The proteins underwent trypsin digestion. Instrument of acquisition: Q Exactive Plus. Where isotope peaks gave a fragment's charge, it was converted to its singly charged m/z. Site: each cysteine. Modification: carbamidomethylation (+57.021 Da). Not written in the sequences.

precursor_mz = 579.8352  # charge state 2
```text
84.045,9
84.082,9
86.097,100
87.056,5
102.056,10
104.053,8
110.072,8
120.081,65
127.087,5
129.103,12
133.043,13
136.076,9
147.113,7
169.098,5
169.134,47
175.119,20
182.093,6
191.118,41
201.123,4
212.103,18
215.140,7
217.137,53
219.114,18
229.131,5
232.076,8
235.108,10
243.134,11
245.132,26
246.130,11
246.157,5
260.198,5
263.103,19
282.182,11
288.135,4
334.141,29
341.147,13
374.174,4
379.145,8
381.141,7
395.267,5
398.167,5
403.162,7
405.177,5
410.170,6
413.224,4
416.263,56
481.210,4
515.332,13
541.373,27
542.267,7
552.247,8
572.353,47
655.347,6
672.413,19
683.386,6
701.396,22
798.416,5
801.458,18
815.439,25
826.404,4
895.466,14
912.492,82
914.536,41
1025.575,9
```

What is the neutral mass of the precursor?
1157.656 Da; that is (m/z − 1.00728) times 2.

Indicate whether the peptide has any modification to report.
No, there is none to report.

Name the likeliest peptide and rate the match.
1) LMLEMPAIIK - 99%

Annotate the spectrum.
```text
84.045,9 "E-H2O immonium"
84.082,9 "K-NH3 immonium"
86.097,100 "L/I immonium"
87.056,5 "n/a"
102.056,10 "E immonium"
104.053,8 "M immonium"
110.072,8 "n/a"
120.081,65 "n/a"
127.087,5 "n/a"
129.103,12 "y1-H2O"
133.043,13 "n/a"
136.076,9 "n/a"
147.113,7 "y1"
169.098,5 "n/a"
169.134,47 "n/a"
175.119,20 "n/a"
182.093,6 "n/a"
191.118,41 "n/a"
201.123,4 "n/a"
212.103,18 "n/a"
215.140,7 "n/a"
217.137,53 "a2"
219.114,18 "n/a"
229.131,5 "n/a"
232.076,8 "n/a"
235.108,10 "n/a"
243.134,11 "n/a"
245.132,26 "b2"
246.130,11 "n/a"
246.157,5 "n/a"
260.198,5 "y2"
263.103,19 "n/a"
282.182,11 "int PAI"
288.135,4 "n/a"
334.141,29 "n/a"
341.147,13 "n/a"
374.174,4 "int MLE"
379.145,8 "n/a"
381.141,7 "n/a"
395.267,5 "int PAII"
398.167,5 "n/a"
403.162,7 "n/a"
405.177,5 "n/a"
410.170,6 "n/a"
413.224,4 "int MPAI"
416.263,56 "n/a"
481.210,4 "n/a"
515.332,13 "n/a"
541.373,27 "y5"
542.267,7 "n/a"
552.247,8 "n/a"
572.353,47 "n/a"
655.347,6 "n/a"
672.413,19 "y6"
683.386,6 "n/a"
701.396,22 "n/a"
798.416,5 "n/a"
801.458,18 "y7"
815.439,25 "n/a"
826.404,4 "n/a"
895.466,14 "n/a"
912.492,82 "n/a"
914.536,41 "y8"
1025.575,9 "n/a"
```